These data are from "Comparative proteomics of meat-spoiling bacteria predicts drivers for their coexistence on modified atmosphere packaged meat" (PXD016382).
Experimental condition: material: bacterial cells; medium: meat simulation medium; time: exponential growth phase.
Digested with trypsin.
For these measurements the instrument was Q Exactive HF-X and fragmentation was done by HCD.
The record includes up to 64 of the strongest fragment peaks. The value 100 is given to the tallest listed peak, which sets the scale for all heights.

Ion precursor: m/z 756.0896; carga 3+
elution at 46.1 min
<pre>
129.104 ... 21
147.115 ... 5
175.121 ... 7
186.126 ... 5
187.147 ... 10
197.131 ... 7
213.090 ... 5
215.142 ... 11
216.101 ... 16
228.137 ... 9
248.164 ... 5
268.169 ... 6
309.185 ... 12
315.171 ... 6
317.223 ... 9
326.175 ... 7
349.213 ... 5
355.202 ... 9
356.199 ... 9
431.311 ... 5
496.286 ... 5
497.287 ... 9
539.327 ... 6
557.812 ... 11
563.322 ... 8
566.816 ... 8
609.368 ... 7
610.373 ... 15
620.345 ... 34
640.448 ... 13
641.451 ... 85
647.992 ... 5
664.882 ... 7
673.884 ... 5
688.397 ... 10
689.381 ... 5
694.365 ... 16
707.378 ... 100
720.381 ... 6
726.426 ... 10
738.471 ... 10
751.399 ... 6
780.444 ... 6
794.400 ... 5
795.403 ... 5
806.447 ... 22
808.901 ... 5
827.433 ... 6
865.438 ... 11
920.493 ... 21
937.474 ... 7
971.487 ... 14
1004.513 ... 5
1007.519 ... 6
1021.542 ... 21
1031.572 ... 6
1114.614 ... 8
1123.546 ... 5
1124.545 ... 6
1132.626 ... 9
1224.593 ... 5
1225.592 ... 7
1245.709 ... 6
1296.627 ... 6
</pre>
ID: INQLNHPTLTITNVSGSTLSR (99%)
Chemical formula: C96H164N30O33 | Theoretical neutral mass: 2265.2077 Da | Matched intensity: 48% | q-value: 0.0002 | Order not shown by the fragments: I1-N2, L4-H6, P7-L9, S17-S20
Peak annotations: y1 (175.121), internal TL-CO (187.147), internal TL-H2O (197.131), internal TL (215.142), internal TN (216.101), b2 (228.137), internal TNV (315.171), b3 (356.199), b10-H2O 2+ (557.812), y5 (563.322), b10 2+ (566.816), y6 (620.345), b12-H2O 2+ (664.882), b12 2+ (673.884), y7 (707.378), b6 (720.381), b14 2+ (780.444), y8 (806.447), y9 (920.493), y10-NH3 (1004.513), y10 (1021.542), b9 (1031.572), b10-H2O (1114.614), b10 (1132.626), b11 (1245.709)